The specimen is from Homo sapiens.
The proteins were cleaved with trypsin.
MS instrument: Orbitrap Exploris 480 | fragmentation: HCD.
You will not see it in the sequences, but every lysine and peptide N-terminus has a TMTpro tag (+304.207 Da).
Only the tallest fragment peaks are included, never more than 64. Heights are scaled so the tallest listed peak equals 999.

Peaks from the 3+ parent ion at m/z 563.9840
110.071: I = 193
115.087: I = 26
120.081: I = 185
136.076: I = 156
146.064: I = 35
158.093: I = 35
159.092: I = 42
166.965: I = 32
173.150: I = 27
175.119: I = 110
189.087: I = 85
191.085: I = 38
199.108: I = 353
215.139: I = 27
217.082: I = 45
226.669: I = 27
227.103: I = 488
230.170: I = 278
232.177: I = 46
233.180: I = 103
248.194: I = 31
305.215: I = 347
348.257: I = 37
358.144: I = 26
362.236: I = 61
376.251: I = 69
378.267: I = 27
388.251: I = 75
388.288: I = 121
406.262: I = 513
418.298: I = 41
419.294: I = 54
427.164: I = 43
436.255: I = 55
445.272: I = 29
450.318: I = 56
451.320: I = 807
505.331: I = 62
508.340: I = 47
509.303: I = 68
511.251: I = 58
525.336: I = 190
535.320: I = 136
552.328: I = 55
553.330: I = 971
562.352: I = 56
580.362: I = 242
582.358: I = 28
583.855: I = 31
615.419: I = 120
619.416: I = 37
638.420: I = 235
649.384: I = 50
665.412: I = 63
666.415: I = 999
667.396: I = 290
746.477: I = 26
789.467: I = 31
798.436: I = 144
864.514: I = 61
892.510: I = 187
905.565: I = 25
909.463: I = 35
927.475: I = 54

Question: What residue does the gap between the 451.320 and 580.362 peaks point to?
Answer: Gap of 129.042 observed, consistent with residue mass 129.043 for glutamate (E).

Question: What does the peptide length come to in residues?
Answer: 9 amino acid residues.

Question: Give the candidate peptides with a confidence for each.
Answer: TFLPEMSEK
Confidence: 99%
Not ruled out: none

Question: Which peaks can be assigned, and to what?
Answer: 120.081 -> imm F; 189.087 -> int(SE-CO); 199.108 -> int(PE-CO); 217.082 -> int(SE); 227.103 -> int(PE); 305.215 -> intact tag; 358.144 -> int(PEM); 378.267 -> a1; 406.262 -> b1; 451.320 -> y1; 525.336 -> a2; 535.320 -> b2-H2O; 553.330 -> b2; 562.352 -> y2-H2O; 580.362 -> y2; 638.420 -> a3; 649.384 -> y3-H2O; 666.415 -> b3; 667.396 -> y3; 798.436 -> y4; 864.514 -> a5; 892.510 -> b5; 909.463 -> y5-H2O; 927.475 -> y5

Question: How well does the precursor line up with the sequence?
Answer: From the calculated m/z, 563.9841, an error of -0.2 ppm follows.

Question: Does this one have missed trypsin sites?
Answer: No, none.